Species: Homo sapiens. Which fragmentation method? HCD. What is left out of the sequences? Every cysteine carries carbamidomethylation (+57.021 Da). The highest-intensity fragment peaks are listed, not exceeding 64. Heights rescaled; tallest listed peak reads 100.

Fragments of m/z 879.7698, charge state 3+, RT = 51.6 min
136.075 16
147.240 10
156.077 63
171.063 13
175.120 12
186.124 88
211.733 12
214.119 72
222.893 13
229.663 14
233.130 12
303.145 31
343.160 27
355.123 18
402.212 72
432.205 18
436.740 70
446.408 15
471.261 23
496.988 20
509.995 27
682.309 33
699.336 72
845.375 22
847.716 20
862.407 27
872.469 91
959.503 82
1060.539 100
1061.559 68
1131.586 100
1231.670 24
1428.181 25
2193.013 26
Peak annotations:
  156.08 y(1) +H
  303.15 y(2) +F
  402.21 y(3) +V
  872.47 y(7)
  436.74 y(7)²⁺
  959.50 y(8) +S
  1060.54 y(9) +T
  1131.59 y(10) +A
  214.12 b(2) +NV
  343.16 b(3) +E
  699.34 b(6) +ENL
  862.41 b(7) +Y
  682.31 b(6)-NH3
  845.38 b(7)-NH3
  186.12 a(2)
  471.26 PM[Oxidation]LI internal
  136.08 immonium Y
Peptide call: NVEENLYSSSLGGGVATSPM[Oxidation]LIVFH (0.90)
Mods: oxidation on M20
Molecular formula: C116H181N29O39S
Intensity explained: 74%
Bond coverage: 11 of 24
Protein: Glycosyltransferase 8 domain-containing protein 2 (GLT8D2, Q9H1C3)
Protein positions: 254-278
Neutral mass: 2636.288 Da